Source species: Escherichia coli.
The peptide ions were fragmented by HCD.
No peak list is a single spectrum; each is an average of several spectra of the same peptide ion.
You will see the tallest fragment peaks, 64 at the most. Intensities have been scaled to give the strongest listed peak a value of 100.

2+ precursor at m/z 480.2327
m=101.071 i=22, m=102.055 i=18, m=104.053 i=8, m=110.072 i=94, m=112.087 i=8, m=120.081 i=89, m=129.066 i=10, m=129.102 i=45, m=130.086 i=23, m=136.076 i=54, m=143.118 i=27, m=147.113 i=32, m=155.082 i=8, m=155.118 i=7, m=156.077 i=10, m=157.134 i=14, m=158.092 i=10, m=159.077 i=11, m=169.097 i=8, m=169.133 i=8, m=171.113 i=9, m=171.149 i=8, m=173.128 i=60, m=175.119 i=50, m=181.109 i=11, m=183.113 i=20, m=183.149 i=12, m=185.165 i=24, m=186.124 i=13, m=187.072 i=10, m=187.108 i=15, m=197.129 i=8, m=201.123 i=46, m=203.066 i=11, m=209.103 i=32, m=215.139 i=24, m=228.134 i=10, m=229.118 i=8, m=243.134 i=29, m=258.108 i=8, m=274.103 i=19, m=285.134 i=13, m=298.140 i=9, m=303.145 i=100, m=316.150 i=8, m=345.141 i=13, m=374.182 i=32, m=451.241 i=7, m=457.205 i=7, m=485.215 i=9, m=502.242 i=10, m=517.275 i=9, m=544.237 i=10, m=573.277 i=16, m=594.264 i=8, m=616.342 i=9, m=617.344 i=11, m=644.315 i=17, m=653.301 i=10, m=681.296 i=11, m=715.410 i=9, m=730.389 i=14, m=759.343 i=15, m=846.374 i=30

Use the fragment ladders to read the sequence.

Precursor m/z 480.2327, charge 2+, neutral mass 958.451 Da.

y ions, from the C-terminus, starting at water plus a proton (19.018):
y2 303.145: +284.127 = tentatively F + H, order unknown
y3 374.182: +71.037 = A
y4 502.242: +128.060 = Q
y5 573.277: +71.035 = A
y6 644.315: +71.038 = A
y7 759.343: +115.028 = D
y8 846.374: +87.031 = S
Whole peptide (MH+) minus the last y ion: 113.08 = L/I

b ions in order from the N-terminus, measured from a proton (1.007):
b2 201.123: +200.116 = tentatively L/I + S, or T + V, order unknown
b3 316.150: +115.027 = D

Sequence with mass gaps: LSDAAQA[gap 284.127]. I and L are not distinguished.

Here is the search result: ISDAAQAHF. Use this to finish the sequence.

HF accounts for the 284.127 gap (calc. 284.127).
Peptide mass: 958.451 Da (calculated).

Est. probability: 99%
What each peak is: 303.145 = y2+, 374.182 = y3+, 502.242 = y4+, 573.277 = y5+, 644.315 = y6+, 759.343 = y7+, 846.374 = y8+, 201.123 = b2+, 316.150 = b3+, 285.134 = y2-H2O+, 485.215 = y4-NH3+, 183.113 = b2-H2O+, 298.140 = b3-H2O+, 173.128 = a2+, 159.077 = internal DA-CO, 181.109 = internal AH-CO, 187.072 = internal DA, 203.066 = internal SD, 209.103 = internal AH, 258.108 = internal DAA, 274.103 = internal SDA, 345.141 = internal SDAA, 101.071 = imm(Q), 110.072 = imm(H), 120.081 = imm(F)